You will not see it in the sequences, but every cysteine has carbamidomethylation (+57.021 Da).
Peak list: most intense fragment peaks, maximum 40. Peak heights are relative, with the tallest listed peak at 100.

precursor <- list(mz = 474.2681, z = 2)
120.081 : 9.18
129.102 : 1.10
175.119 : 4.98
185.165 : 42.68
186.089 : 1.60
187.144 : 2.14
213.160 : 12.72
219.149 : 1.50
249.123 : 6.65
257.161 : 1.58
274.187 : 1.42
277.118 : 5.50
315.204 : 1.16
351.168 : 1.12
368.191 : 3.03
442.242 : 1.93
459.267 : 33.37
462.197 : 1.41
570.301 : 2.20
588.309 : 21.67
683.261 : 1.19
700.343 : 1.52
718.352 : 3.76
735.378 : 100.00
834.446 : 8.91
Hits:
1. LVFEGQVR (99%)
Calculated monoisotopic mass: 946.5236 Da | Precursor error: -2.1 ppm | Bond coverage: 6 of 7 | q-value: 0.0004 | Observed mass: 946.522 Da | Residues the ladder does not order: G5-Q6
Fragment matches:
735.378: y6
185.165: a2
459.267: y4
588.309: y5
213.160: b2
120.081: Imm-F
834.446: y7
249.123: int. FE-CO
277.118: int. FE
175.119: y1
718.352: y6-NH3
368.191: y6²⁺
570.301: y5-H2O
442.242: y4-NH3
186.089: int. GQ
257.161: y2-NH3
274.187: y2
462.197: int. FEGQ

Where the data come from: Digested with trypsin. The measurements used Q Exactive as the mass spectrometer and HCD for fragmentation.